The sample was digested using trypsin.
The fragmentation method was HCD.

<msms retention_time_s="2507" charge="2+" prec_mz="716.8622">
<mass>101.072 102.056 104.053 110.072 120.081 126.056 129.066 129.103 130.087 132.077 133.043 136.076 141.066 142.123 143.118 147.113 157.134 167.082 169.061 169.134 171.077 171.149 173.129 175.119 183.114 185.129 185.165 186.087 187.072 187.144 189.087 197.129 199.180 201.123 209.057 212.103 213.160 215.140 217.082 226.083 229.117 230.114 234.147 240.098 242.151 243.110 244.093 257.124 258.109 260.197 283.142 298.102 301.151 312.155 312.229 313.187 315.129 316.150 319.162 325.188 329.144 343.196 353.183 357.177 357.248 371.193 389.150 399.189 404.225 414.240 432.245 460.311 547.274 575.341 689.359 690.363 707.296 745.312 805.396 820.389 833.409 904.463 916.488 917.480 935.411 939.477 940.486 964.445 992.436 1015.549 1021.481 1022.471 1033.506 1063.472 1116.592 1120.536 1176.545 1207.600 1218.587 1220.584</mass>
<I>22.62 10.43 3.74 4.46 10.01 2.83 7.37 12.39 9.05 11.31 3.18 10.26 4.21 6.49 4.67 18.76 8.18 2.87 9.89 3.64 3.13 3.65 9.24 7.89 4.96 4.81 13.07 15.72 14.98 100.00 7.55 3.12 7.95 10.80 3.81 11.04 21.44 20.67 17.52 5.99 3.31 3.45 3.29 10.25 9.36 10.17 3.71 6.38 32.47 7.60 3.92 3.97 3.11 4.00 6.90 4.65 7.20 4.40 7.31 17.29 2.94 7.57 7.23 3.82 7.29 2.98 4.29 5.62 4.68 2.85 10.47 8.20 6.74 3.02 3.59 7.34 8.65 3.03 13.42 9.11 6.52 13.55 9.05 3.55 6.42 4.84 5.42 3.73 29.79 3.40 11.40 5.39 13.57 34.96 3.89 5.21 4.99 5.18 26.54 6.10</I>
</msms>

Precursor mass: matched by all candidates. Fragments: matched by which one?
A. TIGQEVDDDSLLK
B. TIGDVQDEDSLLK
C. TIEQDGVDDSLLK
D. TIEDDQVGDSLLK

A, peptide TIGQEVDDDSLLK.

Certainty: confident, 99%
Explained peaks: 187.144 a2, 1218.587 y11, 101.072 Imm-Q, 215.140 b2, 147.113 y1, 1033.506 y9, 904.463 y8, 805.396 y7, 129.103 y1-18, 102.056 Imm-E, 130.087 y1-17, 460.311 y4, 260.197 y2, 690.363 y6, 315.129 int GQE, 316.150 int DSL, 357.177 int QEV, 197.129 b2-18, 575.341 y5
Probable co-eluting peptide: EGAIAGDLC[+57.0215]DLGDK [z=2] - 187.072 b2, 258.109 b3, 319.162 y3, 371.193 b4, 432.245 y4, 547.274 y5, 820.389 y7, 935.411 y8, 992.436 y9, 1063.472 y10